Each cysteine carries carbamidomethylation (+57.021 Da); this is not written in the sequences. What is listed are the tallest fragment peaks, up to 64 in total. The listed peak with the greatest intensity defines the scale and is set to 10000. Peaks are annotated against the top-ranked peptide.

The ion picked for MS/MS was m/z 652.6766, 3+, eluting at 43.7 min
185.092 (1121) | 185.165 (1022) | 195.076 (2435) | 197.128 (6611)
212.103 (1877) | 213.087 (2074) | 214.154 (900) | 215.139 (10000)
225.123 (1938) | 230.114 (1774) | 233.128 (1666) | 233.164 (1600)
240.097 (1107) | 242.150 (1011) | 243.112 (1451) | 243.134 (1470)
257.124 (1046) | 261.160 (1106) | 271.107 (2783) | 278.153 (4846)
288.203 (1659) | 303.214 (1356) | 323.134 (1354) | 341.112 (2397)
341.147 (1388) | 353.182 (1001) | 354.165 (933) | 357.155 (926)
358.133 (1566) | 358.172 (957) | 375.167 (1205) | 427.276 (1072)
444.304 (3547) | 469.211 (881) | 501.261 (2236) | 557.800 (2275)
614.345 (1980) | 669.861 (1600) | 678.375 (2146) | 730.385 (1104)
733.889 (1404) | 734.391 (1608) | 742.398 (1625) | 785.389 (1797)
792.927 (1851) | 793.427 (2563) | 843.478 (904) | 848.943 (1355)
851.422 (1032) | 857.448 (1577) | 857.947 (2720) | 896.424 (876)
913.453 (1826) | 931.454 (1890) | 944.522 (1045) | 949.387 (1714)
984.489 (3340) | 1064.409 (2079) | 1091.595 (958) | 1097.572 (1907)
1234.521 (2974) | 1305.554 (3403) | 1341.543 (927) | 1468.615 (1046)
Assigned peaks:
- 288.20: y2 +LR
- 444.30: y3 +R
- 501.26: y8^2
- 557.80: y9^2 +L
- 614.35: y10^2 +L
- 678.38: y11^2 +Q
- 742.40: y12^2 +Q
- 792.93: y13^2 +T
- 857.45: y14^2 +E
- 243.13: b2 +EI
- 427.28: y3-NH3
- 785.39: y6-NH3
- 913.45: y7-NH3
- 984.49: y8-NH3
- 1097.57: y9-NH3
- 669.86: y11-NH3^2
- 733.89: y12-NH3^2
- 848.94: y14-NH3^2
- 225.12: b2-H2O
- 354.17: b3-H2O
- 215.14: a2
- 358.17: internal-TQQ
- 734.39: y12-NH3^2 13C
- 793.43: y13^2 13C
- 857.95: y14^2 13C
Likeliest peptide: EIETQQLLAQENDRLR (prob. 0.99)
Modified residues: none; Formula: C81H138N26O30; Calculated monoisotopic mass: 1955.0072 Da; Explained intensity: 45%; Bonds covered: 9 of 15; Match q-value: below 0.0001; Protein's organism: Leishmania mexicana; Order not fixed by the main ion series: E1-I2, A9-D13, L15-R16

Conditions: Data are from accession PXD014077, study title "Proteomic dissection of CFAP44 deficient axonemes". The biological source of the sample is Leishmania mexicana MHOM/GT/2001/U1103. The sample: strain: MHOM/GT/2001/U1103 Cas9 T7; material: flagellar skeletons (axonemes) of promastigotes; genotype: parental (Cas9 T7); extract: detergent- and salt-insoluble flagellar skeleton fraction. Digestion protease: trypsin. Setup: Q Exactive, HCD.